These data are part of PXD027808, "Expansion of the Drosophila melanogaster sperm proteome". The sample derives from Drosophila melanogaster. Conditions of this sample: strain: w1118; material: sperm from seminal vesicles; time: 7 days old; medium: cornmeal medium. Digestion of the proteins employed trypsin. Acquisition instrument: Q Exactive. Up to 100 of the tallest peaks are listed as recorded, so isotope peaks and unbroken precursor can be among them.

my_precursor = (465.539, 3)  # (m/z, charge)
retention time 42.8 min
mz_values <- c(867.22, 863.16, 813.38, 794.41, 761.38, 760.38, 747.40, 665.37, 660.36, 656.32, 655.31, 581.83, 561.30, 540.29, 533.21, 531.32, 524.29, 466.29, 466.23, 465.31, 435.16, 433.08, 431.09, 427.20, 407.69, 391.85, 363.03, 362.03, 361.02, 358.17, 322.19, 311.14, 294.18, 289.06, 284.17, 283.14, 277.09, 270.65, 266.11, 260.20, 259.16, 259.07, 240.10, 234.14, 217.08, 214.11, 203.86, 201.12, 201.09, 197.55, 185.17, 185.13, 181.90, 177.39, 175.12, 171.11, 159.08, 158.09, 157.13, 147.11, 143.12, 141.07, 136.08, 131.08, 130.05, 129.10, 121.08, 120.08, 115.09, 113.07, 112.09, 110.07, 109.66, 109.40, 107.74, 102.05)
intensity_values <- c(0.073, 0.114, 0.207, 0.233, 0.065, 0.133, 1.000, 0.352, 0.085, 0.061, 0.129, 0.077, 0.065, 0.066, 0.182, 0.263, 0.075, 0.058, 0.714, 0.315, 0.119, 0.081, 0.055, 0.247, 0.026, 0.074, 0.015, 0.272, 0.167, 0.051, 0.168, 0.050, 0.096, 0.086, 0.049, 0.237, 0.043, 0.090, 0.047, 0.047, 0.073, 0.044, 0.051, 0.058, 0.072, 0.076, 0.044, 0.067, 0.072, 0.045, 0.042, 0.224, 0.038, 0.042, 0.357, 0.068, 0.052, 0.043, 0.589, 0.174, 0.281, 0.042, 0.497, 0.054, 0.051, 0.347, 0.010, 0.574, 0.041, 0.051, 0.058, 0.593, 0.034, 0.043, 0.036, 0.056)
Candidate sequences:
1. GTM[+15.9949]EFGTDIHDR, confident, 99%
Mods: oxidation on M3
Chemical formula: C57H87N17O22S
Calculated mass: 1393.5932 Da
Share of listed intensity explained: 25%
Protein match: Male fertility factor kl5 (kl-5, Q5LJN5)
Residues: 1518-1529
Protein's organism: Drosophila melanogaster
Peptide ends: one end was not made by the enzyme
Assigned peaks: 102.05 imm E, 110.07 imm H, 112.09 imm R-NH3, 120.08 imm F, 121.08 imm F iso1, 131.08 a2, 141.07 b2-H2O, 158.09 y1-NH3, 159.08 b2, 175.12 y1, 214.11 y3^2, 270.65 y4^2, 427.20 y3, 435.16 b4, 540.29 y4, 655.31 y5, 656.32 y5 iso1, 813.38 y7